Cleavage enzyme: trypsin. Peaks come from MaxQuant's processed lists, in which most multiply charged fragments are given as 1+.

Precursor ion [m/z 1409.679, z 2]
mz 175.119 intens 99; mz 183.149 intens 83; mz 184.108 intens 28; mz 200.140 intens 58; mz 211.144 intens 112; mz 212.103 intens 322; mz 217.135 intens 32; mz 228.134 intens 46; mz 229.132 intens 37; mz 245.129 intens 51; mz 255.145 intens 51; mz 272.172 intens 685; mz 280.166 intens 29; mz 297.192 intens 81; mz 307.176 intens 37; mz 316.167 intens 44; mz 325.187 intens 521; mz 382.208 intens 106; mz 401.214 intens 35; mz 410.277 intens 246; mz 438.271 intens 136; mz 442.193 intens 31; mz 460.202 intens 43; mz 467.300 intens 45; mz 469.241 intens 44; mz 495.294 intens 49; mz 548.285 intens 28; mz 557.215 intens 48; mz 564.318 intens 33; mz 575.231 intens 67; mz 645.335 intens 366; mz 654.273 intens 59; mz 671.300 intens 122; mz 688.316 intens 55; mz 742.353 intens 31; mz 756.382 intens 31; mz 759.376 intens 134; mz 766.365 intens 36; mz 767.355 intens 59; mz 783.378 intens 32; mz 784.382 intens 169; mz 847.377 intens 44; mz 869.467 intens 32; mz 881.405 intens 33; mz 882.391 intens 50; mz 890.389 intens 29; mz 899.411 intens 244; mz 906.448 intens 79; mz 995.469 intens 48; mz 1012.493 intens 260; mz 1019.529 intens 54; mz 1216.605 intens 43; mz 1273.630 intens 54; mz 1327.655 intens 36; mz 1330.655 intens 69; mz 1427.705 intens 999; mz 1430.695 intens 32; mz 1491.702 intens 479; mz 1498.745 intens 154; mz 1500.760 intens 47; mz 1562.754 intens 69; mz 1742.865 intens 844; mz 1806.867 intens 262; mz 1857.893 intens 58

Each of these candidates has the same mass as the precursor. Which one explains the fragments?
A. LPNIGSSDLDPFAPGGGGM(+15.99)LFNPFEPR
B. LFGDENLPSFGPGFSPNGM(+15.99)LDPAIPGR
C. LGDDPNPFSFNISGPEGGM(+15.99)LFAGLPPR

Choice A, LPNIGSSDLDPFAPGGGGM(+15.99)LFNPFEPR. Matched b and y ions by option: 18 for A, 1 for B and 2 for C.

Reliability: very likely
Lower-ranked matches: LPNIGSSDDLPFAPGGGGM(+15.99)LFNPFEPR, long shot
Ions assigned (best match):
175.119  y1
183.149  a2
184.108  int PN-CO
200.140  int NI-CO
211.144  b2
212.103  int PN
217.135  int PF-CO
228.134  int NI
245.129  int PF
255.145  y2-NH3
272.172  y2
297.192  a3
307.176  b3-H2O
316.167  int PFA
325.187  b3
382.208  int PNIG
401.214  y3
410.277  a4
438.271  b4
467.300  a5
469.241  int PNIGS
495.294  b5
548.285  y4
564.318  b6-H2O
645.335  y5
742.353  y6-NH3
759.376  y6
766.365  b8-H2O
767.355  b8-NH3
784.382  b8
906.448  y7
995.469  b10-NH3
1012.493  b10
1019.529  y8
1216.605  y11-CH4SO
1273.630  y12-CH4SO
1327.655  b13
1330.655  y13-CH4SO
1427.705  y14-CH4SO
1491.702  y14
1498.745  y15-CH4SO
1562.754  y15
1742.865  y17-CH4SO
1806.867  y17
1857.893  y18-CH4SO